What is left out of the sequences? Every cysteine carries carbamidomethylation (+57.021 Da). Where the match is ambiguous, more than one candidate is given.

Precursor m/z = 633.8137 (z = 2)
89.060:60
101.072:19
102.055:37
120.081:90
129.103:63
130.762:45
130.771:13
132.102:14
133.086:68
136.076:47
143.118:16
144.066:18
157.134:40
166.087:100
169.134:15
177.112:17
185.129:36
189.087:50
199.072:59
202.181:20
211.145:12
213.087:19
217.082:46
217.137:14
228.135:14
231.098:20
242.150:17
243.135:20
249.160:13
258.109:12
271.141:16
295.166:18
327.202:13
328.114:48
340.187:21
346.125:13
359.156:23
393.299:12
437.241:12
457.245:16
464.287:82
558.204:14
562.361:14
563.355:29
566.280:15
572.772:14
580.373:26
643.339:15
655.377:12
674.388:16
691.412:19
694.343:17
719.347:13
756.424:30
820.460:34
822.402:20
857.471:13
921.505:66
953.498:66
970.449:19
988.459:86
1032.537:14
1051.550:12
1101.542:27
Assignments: imm(Q) (101.072) | imm(E) (102.055) | imm(F) (120.081) | y1 (166.087) | a2 (189.087) | b2-H2O (199.072) | int TE-H2O (213.087) | b2 (217.082) | int QV (228.135) | int TE (231.098) | int EQ (258.109) | b3-H2O (328.114) | b3 (346.125) | int TEQ (359.156) | y4 (464.287) | b5-H2O (558.204) | y5 (563.355) | y6-NH3 (674.388) | y6 (691.412) | y7 (820.460) | y8 (921.505) | b9-H2O (970.449) | b9 (988.459) | y9-H2O (1032.537) | b10 (1101.542)
Sequences that fit:
* DTETEQVKGLF (prob. 99%)
Molecular formula: C55H87N13O21
Explained intensity: 51%
Backbone bonds with an ion: 8 of 10
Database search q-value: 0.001
Protein match: Monofunctional C1-tetrahydrofolate synthase, mitochondrial (MTHFD1L, Q6UB35)
Residues: 968-978
Species: Homo sapiens

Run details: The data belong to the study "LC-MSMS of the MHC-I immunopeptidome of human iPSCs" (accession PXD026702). The sample under study is from Homo sapiens. Sample details: strain: Fibro-iPSC; material: cells; treatment: untreated; extract: MHC class I immunoprecipitation (W6/32). Digestion: none; peptides measured without protease treatment. MS instrument: Q Exactive HF.